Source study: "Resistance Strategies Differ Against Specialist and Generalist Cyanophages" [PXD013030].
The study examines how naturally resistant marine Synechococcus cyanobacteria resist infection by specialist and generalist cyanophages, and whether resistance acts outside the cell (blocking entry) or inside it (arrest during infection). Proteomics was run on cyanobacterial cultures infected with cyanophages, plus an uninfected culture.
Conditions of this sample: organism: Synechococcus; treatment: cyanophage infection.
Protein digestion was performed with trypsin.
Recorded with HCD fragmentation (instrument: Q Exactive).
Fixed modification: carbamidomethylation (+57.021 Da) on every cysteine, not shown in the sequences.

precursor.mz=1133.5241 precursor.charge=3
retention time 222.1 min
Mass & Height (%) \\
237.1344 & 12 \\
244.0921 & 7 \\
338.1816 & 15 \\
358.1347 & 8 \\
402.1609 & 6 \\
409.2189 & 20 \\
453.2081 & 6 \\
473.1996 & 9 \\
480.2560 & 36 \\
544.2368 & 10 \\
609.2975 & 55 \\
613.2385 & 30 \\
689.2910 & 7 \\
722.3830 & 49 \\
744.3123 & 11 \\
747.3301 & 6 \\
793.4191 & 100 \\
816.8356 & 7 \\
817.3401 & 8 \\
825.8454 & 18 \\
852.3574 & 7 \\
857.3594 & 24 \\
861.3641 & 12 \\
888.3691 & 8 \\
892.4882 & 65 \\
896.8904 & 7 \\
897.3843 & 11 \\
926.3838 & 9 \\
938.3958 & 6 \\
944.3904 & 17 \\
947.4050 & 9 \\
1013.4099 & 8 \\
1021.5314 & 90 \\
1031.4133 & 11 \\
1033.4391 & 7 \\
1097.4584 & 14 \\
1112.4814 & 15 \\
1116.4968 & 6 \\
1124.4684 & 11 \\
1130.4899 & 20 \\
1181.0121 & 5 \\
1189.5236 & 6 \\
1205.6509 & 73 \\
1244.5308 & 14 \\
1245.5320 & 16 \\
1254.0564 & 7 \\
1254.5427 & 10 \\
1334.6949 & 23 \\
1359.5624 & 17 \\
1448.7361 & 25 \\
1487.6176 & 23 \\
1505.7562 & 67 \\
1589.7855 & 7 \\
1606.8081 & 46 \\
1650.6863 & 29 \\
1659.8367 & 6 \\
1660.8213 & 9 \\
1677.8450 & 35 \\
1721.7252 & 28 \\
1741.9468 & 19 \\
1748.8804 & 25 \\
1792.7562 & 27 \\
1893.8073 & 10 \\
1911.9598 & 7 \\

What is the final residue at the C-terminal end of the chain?
Residue: arginine (R).

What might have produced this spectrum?
VHSECPFSSVNDQYAATGNEALEVAIEAAYR [98%]

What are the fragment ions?
338.1816 y2+, 409.2189 y3+, 480.2560 y4+, 609.2975 y5+, 722.3830 y6+, 793.4191 y7+, 892.4882 y8+, 1021.5314 y9+, 1205.6509 y11+, 1334.6949 y12+, 1448.7361 y13+, 1505.7562 y14+, 1606.8081 y15+, 1677.8450 y16+, 1748.8804 y17+, 237.1344 b2+, 453.2081 b4+, 613.2385 b5+, 857.3594 b7+, 944.3904 b8+, 1130.4899 b10+, 1244.5308 b11+, 1359.5624 b12+, 1487.6176 b13+, 744.3123 b13++, 1650.6863 b14+, 825.8454 b14++, 1721.7252 b15+, 861.3641 b15++, 1792.7562 b16+, 896.8904 b16++, 1893.8073 b17+, 947.4050 b17++, 1097.4584 b20++, 1189.5236 b22++, 1589.7855 y15-NH3+, 1659.8367 y16-H2O+, 1660.8213 y16-NH3+, 926.3838 b8-H2O+, 1013.4099 b9-H2O+, 1112.4814 b10-H2O+, 816.8356 b14-H2O++, 817.3401 b14-NH3++, 852.3574 b15-H2O++, 888.3691 b16-NH3++, 938.3958 b17-H2O++, 1124.4684 b21-NH3++, 1181.0121 b22-NH3++, 1245.5320 b23-NH3++, 244.0921 DQ internal, 358.1347 NDQ internal, 402.1609 TGNE internal, 897.3843 b16++ isotope

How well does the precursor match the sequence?
Computed m/z 1133.5246, giving -0.5 ppm error.

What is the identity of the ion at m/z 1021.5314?
Ion y9+ is the peak at m/z 1021.5314: the last 9 residues (EVAIEAAYR), charge 1+.

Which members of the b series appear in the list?
b2, b4, b5, b7, b8, b10, b11, b12, b13, b14, b15, b16, b17, b20 and b22.